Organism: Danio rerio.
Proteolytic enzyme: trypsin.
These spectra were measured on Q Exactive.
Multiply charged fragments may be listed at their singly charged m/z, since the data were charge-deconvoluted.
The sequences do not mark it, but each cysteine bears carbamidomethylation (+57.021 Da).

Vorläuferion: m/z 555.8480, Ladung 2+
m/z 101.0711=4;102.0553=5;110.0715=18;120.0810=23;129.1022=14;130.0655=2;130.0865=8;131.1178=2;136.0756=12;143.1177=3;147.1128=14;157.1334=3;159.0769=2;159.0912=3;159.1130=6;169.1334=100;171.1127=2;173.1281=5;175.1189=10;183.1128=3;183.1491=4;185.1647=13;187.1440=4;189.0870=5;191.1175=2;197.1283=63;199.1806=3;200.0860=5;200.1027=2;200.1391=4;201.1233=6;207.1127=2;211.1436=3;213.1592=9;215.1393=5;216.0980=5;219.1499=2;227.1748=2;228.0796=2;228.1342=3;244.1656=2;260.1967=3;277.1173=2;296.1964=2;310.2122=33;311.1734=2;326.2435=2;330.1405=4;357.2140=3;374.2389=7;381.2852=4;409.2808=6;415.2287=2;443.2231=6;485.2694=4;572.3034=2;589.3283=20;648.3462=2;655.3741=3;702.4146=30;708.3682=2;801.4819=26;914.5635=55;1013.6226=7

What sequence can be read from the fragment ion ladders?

A neutral mass of 1109.681 Da follows from the precursor at m/z 555.8480 with charge 2+.

y ions read from the C-terminal end; the starting point is water plus a proton (19.018):
y1 147.1128: +128.0950 = K
y2 260.1967: +113.0839 = L/I
y3 374.2389: +114.0422 = N
y5 589.3283: +215.0894 = a mass that would fit N + T, or Q + S
y6 702.4146: +113.0863 = L/I
y7 801.4819: +99.0673 = V
y8 914.5635: +113.0816 = L/I
Delta (MH+ - last y): 196.13 = a mass that would fit P + V

Here is the b series, read from the N-terminus and starting from a proton (1.007):
b2 197.1283: +196.1210 = a mass that would fit P + V
b3 310.2122: +113.0839 = L/I
b4 409.2808: +99.0686 = V

Partial sequence: <gap 196.1210>LVL<gap 215.0894>NLK. I and L are not distinguished.

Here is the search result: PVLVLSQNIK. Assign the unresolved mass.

PV weighs 196.121, for the gap of 196.1210.
SQ weighs 215.091, for the gap of 215.0894.
The whole peptide comes to 1109.681 Da, against 1109.681 measured.

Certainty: 0.99
Labelled peaks: 101.07 immonium Q, 129.10 y1-H2O+, 130.09 y1-NH3+, 147.11 y1+, 169.13 a2+, 173.13 LS-CO internal, 183.11 LS-H2O internal, 185.16 VL-CO internal, 197.13 b2+, 200.14 NI-CO internal, 201.12 LS internal, 213.16 VL internal, 216.10 SQ internal, 228.13 NI internal, 260.20 y2+, 310.21 b3+, 326.24 LVL internal, 330.14 SQN internal, 357.21 y3-NH3+, 374.24 y3+, 381.29 a4+, 409.28 b4+, 443.22 LSQN internal, 485.27 y4-NH3+, 572.30 y5-NH3+, 589.33 y5+, 702.41 y6+, 801.48 y7+, 914.56 y8+